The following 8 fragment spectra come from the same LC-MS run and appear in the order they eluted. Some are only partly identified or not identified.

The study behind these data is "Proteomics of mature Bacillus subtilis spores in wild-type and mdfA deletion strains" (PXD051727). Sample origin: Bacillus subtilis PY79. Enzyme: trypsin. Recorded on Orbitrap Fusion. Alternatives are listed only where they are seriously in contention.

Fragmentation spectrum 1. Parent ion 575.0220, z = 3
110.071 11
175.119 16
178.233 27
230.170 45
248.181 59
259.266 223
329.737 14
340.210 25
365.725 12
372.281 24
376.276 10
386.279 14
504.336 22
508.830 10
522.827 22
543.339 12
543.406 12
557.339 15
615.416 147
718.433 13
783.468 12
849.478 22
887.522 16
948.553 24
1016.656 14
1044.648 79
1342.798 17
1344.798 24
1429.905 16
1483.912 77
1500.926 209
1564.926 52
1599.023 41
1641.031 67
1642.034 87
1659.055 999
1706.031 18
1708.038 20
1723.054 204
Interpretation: not identified

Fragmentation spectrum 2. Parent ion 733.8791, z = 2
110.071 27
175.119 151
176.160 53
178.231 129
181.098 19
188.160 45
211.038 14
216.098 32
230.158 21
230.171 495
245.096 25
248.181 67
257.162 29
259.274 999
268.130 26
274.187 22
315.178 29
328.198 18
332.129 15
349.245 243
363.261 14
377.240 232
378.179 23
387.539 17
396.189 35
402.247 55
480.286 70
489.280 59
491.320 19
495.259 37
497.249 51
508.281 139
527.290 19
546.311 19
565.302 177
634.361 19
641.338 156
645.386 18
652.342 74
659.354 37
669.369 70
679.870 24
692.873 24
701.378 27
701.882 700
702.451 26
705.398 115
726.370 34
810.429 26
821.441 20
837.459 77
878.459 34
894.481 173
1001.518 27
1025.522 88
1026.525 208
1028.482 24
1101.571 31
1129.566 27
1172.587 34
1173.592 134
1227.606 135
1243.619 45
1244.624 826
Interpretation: (+229.16)-FMGPAPM(+15.99)SQVR selected as M+1 (0.95)
Elemental formula: C61[13C]4H105N16[15N]O17S2; Theoretical neutral mass: 1464.7420 Da; Intensity explained: 45%; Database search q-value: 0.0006; Taxon: Bacillus subtilis; Residues whose order the peaks leave open: P4-M7
Marked peaks:
110.071 27 ?
175.119 151 y1+
176.160 53 ?
178.231 129 ?
181.098 19 ?
188.160 45 ?
211.038 14 ?
216.098 32 ?
230.158 21 ?
230.171 495 tag ion
245.096 25 ?
248.181 67 ?
257.162 29 y2-NH3+
259.274 999 ?
268.130 26 ?
274.187 22 y2+
315.178 29 ?
328.198 18 ?
332.129 15 ?
349.245 243 a1+
363.261 14 ?
377.240 232 b1+
378.179 23 ?
387.539 17 ?
396.189 35 ?
402.247 55 y3+
480.286 70 a2+
489.280 59 y4+
491.320 19 ?
495.259 37 ?
497.249 51 ?
508.281 139 b2+
527.290 19 ?
546.311 19 ?
565.302 177 b3+
634.361 19 ?
641.338 156 ?
645.386 18 ?
652.342 74 ?
659.354 37 ?
669.369 70 y6-CH4SO+
679.870 24 ?
692.873 24 ?
701.378 27 parent-CH4SO++
701.882 700 parent-CH4SO++ iso1
702.451 26 ?
705.398 115 ?
726.370 34 ?
810.429 26 ?
821.441 20 ?
837.459 77 y8-CH4SO+
878.459 34 ?
894.481 173 y9-CH4SO+
1001.518 27 ?
1025.522 88 y10-CH4SO+
1026.525 208 y10-CH4SO+ iso1
1028.482 24 ?
1101.571 31 ?
1129.566 27 ?
1172.587 34 ?
1173.592 134 ?
1227.606 135 ?
1243.619 45 ?
1244.624 826 ?

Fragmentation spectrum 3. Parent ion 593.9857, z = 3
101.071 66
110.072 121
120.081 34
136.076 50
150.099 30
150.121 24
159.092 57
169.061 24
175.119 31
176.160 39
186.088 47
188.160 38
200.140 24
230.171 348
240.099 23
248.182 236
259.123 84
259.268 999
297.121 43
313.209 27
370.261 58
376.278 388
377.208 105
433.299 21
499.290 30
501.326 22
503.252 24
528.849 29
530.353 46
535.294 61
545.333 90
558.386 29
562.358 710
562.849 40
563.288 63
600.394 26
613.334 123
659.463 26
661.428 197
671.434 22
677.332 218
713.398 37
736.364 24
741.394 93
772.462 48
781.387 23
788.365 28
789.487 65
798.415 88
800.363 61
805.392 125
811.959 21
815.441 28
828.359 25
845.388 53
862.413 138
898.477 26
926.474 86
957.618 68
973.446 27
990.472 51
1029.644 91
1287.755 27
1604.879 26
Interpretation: (+229.16)-M(+15.99)WNQGQQVWK(+229.16) selected as M+1 (0.98)
Elemental formula: C75[13C]8H125N19[15N]2O20S; Theoretical neutral mass: 1777.9340 Da; Intensity explained: 56%; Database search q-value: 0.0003; Taxon: Bacillus subtilis; Residues whose order the peaks leave open: none
Marked peaks:
101.071 66 immonium Q
110.072 121 ?
120.081 34 ?
136.076 50 ?
150.099 30 ?
150.121 24 ?
159.092 57 immonium W
169.061 24 ?
175.119 31 ?
176.160 39 ?
186.088 47 internal QG
188.160 38 ?
200.140 24 ?
230.171 348 tag ion
240.099 23 ?
248.182 236 ?
259.123 84 ?
259.268 999 ?
297.121 43 ?
313.209 27 ?
370.261 58 ?
376.278 388 y1+
377.208 105 b1+
433.299 21 ?
499.290 30 b2-CH4SO+
501.326 22 ?
503.252 24 ?
528.849 29 ?
530.353 46 ?
535.294 61 a2+
545.333 90 y2-NH3+
558.386 29 ?
562.358 710 y2+
562.849 40 ?
563.288 63 b2+
600.394 26 ?
613.334 123 b3-CH4SO+
659.463 26 ?
661.428 197 y3+
671.434 22 ?
677.332 218 b3+
713.398 37 ?
736.364 24 ?
741.394 93 b4-CH4SO+
772.462 48 y4-NH3+
781.387 23 ?
788.365 28 b4-NH3+
789.487 65 y4+
798.415 88 b5-CH4SO+
800.363 61 ?
805.392 125 b4+
811.959 21 ?
815.441 28 ?
828.359 25 ?
845.388 53 b5-NH3+
862.413 138 b5+
898.477 26 ?
926.474 86 b6-CH4SO+
957.618 68 ?
973.446 27 b6-NH3+
990.472 51 b6+
1029.644 91 ?
1287.755 27 ?
1604.879 26 ?

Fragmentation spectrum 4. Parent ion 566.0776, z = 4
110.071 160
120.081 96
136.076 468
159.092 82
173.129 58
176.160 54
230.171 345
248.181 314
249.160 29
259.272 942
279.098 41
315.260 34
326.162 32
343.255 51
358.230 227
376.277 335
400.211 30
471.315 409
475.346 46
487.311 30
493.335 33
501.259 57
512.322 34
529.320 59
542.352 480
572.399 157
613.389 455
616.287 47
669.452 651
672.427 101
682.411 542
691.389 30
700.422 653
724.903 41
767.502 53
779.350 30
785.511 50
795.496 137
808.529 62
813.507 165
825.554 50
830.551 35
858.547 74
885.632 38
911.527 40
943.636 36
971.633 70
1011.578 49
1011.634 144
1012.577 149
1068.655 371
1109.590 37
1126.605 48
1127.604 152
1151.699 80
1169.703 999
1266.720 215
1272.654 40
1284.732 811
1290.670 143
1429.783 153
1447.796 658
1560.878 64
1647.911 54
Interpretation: (+229.16)-QLAASLYDTGWRPPVK(+229.16) selected as M+1 (0.99)
Elemental formula: C99[13C]8H168N24[15N]2O27; Theoretical neutral mass: 2259.2781 Da; Intensity explained: 75%; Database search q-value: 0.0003; Taxon: Bacillus subtilis; Residues whose order the peaks leave open: none
Marked peaks:
110.071 160 ?
120.081 96 ?
136.076 468 immonium Y
159.092 82 immonium W
173.129 58 ?
176.160 54 ?
230.171 345 tag ion
248.181 314 ?
249.160 29 ?
259.272 942 ?
279.098 41 internal YD
315.260 34 ?
326.162 32 ?
343.255 51 ?
358.230 227 b1+
376.277 335 y1+
400.211 30 internal GWR
471.315 409 b2+
475.346 46 y2+
487.311 30 ?
493.335 33 ?
501.259 57 internal TGWR
512.322 34 ?
529.320 59 ?
542.352 480 b3+
572.399 157 y3+
613.389 455 b4+
616.287 47 ?
669.452 651 y4+
672.427 101 a5+
682.411 542 b5-H2O+
691.389 30 ?
700.422 653 b5+
724.903 41 ?
767.502 53 ?
779.350 30 ?
785.511 50 a6+
795.496 137 b6-H2O+
808.529 62 y5-NH3+
813.507 165 b6+
825.554 50 y5+
830.551 35 ?
858.547 74 ?
885.632 38 ?
911.527 40 ?
943.636 36 ?
971.633 70 ?
1011.578 49 ?
1011.634 144 y6+
1012.577 149 ?
1068.655 371 y7+
1109.590 37 ?
1126.605 48 ?
1127.604 152 ?
1151.699 80 y8-H2O+
1169.703 999 y8+
1266.720 215 y9-H2O+
1272.654 40 ?
1284.732 811 y9+
1290.670 143 ?
1429.783 153 y10-H2O+
1447.796 658 y10+
1560.878 64 y11+
1647.911 54 y12+

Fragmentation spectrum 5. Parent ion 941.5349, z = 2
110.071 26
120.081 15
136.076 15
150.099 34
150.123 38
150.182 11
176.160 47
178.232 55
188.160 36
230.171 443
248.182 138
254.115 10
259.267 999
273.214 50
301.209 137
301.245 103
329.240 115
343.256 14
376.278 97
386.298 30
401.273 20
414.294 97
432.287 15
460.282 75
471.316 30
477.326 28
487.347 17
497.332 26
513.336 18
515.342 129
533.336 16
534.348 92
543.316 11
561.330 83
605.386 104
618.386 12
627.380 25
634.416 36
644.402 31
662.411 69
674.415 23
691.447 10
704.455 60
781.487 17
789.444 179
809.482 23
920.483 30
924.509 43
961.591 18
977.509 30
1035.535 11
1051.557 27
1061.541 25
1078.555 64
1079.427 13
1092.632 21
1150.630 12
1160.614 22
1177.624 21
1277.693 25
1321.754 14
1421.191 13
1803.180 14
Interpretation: (+229.16)-VMTLDMGTVVAGTK(+229.16) selected as M+1 (0.99)
Elemental formula: C76[13C]8H147N17[15N]2O24S2; Theoretical neutral mass: 1880.0517 Da; Intensity explained: 40%; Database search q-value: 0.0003; Taxon: Bacillus subtilis; Residues whose order the peaks leave open: none
Marked peaks:
110.071 26 ?
120.081 15 ?
136.076 15 ?
150.099 34 ?
150.123 38 ?
150.182 11 ?
176.160 47 ?
178.232 55 ?
188.160 36 ?
230.171 443 tag ion
248.182 138 ?
254.115 10 ?
259.267 999 ?
273.214 50 ?
301.209 137 ?
301.245 103 a1+
329.240 115 b1+
343.256 14 ?
376.278 97 y1+
386.298 30 ?
401.273 20 ?
414.294 97 ?
432.287 15 a2+
460.282 75 b2+
471.316 30 ?
477.326 28 y2+
487.347 17 ?
497.332 26 ?
513.336 18 ?
515.342 129 ?
533.336 16 a3+
534.348 92 y3+
543.316 11 b3-H2O+
561.330 83 b3+
605.386 104 y4+
618.386 12 ?
627.380 25 ?
634.416 36 ?
644.402 31 ?
662.411 69 ?
674.415 23 b4+
691.447 10 ?
704.455 60 y5+
781.487 17 ?
789.444 179 b5+
809.482 23 ?
920.483 30 b6+
924.509 43 ?
961.591 18 y8+
977.509 30 b7+
1035.535 11 ?
1051.557 27 ?
1061.541 25 ?
1078.555 64 b8+
1079.427 13 ?
1092.632 21 y9+
1150.630 12 ?
1160.614 22 ?
1177.624 21 b9+
1277.693 25 ?
1321.754 14 ?
1421.191 13 ?
1803.180 14 ?

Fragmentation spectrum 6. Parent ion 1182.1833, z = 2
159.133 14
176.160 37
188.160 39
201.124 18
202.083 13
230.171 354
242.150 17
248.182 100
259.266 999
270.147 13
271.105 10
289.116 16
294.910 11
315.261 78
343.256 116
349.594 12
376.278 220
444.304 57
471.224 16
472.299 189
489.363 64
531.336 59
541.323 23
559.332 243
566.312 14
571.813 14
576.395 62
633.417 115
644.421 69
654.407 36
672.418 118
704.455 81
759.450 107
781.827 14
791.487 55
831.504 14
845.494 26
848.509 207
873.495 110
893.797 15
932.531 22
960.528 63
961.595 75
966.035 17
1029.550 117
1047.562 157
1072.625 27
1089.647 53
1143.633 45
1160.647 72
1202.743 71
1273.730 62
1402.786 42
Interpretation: (+229.16)-LESISNSSILQIGSAGSIK(+229.16) selected as M+1 (0.99)
Elemental formula: C97[13C]8H182N24[15N]2O34; Theoretical neutral mass: 2361.3521 Da; Intensity explained: 69%; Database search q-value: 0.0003; Taxon: Bacillus subtilis; Residues whose order the peaks leave open: none
Marked peaks:
159.133 14 ?
176.160 37 ?
188.160 39 ?
201.124 18 internal SI
202.083 13 internal SN
230.171 354 tag ion
242.150 17 internal LQ
248.182 100 ?
259.266 999 ?
270.147 13 ?
271.105 10 internal SNS-H2O
289.116 16 internal SNS
294.910 11 ?
315.261 78 a1+
343.256 116 b1+
349.594 12 ?
376.278 220 y1+
444.304 57 a2+
471.224 16 ?
472.299 189 b2+
489.363 64 y2+
531.336 59 a3+
541.323 23 b3-H2O+
559.332 243 b3+
566.312 14 ?
571.813 14 ?
576.395 62 y3+
633.417 115 y4+
644.421 69 a4+
654.407 36 b4-H2O+
672.418 118 b4+
704.455 81 y5+
759.450 107 b5+
781.827 14 ?
791.487 55 y6+
831.504 14 ?
845.494 26 a6+
848.509 207 y7+
873.495 110 b6+
893.797 15 ?
932.531 22 a7+
960.528 63 b7+
961.595 75 y8+
966.035 17 ?
1029.550 117 b8-H2O+
1047.562 157 b8+
1072.625 27 y9-NH3+
1089.647 53 y9+
1143.633 45 ?
1160.647 72 b9+
1202.743 71 y10+
1273.730 62 b10+
1402.786 42 ?

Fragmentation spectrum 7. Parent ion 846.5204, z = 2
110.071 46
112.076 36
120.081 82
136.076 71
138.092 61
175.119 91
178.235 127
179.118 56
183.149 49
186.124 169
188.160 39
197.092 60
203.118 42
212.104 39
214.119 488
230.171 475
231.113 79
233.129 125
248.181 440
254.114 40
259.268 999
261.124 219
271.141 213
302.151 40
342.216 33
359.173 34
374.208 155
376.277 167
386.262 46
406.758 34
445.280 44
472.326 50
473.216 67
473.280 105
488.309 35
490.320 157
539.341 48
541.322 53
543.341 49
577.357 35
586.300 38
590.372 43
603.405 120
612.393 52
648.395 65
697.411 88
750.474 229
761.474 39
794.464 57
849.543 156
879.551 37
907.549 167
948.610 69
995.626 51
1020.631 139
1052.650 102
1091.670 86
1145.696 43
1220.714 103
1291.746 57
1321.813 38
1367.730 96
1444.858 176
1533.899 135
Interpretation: (+229.16)-Q(-17.03)LSVGPLLAEAIIR (0.40)
Marked peaks:
110.071 46 ?
112.076 36 ?
120.081 82 ?
136.076 71 ?
138.092 61 ?
175.119 91 y1+
178.235 127 ?
179.118 56 ?
183.149 49 ?
186.124 169 ?
188.160 39 ?
197.092 60 ?
203.118 42 ?
212.104 39 ?
214.119 488 ?
230.171 475 tag ion
231.113 79 ?
233.129 125 ?
248.181 440 ?
254.114 40 ?
259.268 999 ?
261.124 219 ?
271.141 213 ?
302.151 40 ?
342.216 33 ?
359.173 34 ?
374.208 155 ?
376.277 167 ?
386.262 46 ?
406.758 34 ?
445.280 44 ?
472.326 50 y4+
473.216 67 ?
473.280 105 ?
488.309 35 ?
490.320 157 ?
539.341 48 ?
541.322 53 b3+
543.341 49 ?
577.357 35 ?
586.300 38 ?
590.372 43 ?
603.405 120 ?
612.393 52 ?
648.395 65 ?
697.411 88 b5+
750.474 229 ?
761.474 39 ?
794.464 57 b6+
849.543 156 ?
879.551 37 a7+
907.549 167 b7+
948.610 69 ?
995.626 51 y9+
1020.631 139 b8+
1052.650 102 y10+
1091.670 86 b9+
1145.696 43 ?
1220.714 103 b10+
1291.746 57 b11+
1321.813 38 ?
1367.730 96 ?
1444.858 176 ?
1533.899 135 ?

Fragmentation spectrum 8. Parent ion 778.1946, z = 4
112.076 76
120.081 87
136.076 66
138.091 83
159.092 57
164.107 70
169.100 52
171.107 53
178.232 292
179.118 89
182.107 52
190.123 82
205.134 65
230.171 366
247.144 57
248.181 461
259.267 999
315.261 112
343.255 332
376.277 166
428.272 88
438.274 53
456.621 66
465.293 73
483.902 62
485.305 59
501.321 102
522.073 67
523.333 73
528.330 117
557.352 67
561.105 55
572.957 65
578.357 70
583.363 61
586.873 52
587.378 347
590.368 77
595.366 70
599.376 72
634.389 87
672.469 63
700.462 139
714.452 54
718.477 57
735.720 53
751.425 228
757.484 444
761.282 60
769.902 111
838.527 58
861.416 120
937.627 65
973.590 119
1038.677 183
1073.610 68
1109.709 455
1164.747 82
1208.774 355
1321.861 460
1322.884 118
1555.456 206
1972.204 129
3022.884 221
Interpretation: (+229.16)-IPFIGPMSENEDNILVATGFK(+229.16)K(+229.16) selected as M+2 (0.85)
Elemental formula: C134[13C]12H234N29[15N]3O39S; Theoretical neutral mass: 3106.7345 Da; Intensity explained: 39%; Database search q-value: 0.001; Taxon: Bacillus subtilis; Residues whose order the peaks leave open: P2-F3, P6-I14, G19-K21
Marked peaks:
112.076 76 ?
120.081 87 immonium F
136.076 66 ?
138.091 83 ?
159.092 57 ?
164.107 70 ?
169.100 52 ?
171.107 53 ?
178.232 292 ?
179.118 89 ?
182.107 52 ?
190.123 82 ?
205.134 65 ?
230.171 366 tag ion
247.144 57 ?
248.181 461 ?
259.267 999 ?
315.261 112 a1+
343.255 332 b1+
376.277 166 y1+
428.272 88 ?
438.274 53 ?
456.621 66 ?
465.293 73 ?
483.902 62 ?
485.305 59 ?
501.321 102 ?
522.073 67 ?
523.333 73 ?
528.330 117 ?
557.352 67 ?
561.105 55 ?
572.957 65 ?
578.357 70 ?
583.363 61 ?
586.873 52 ?
587.378 347 b3+
590.368 77 ?
595.366 70 ?
599.376 72 ?
634.389 87 ?
672.469 63 a4+
700.462 139 b4+
714.452 54 ?
718.477 57 ?
735.720 53 ?
751.425 228 ?
757.484 444 b5+
761.282 60 ?
769.902 111 ?
838.527 58 ?
861.416 120 ?
937.627 65 y4+
973.590 119 ?
1038.677 183 y5+
1073.610 68 ?
1109.709 455 y6+
1164.747 82 ?
1208.774 355 y7+
1321.861 460 y8+
1322.884 118 ?
1555.456 206 ?
1972.204 129 ?
3022.884 221 ?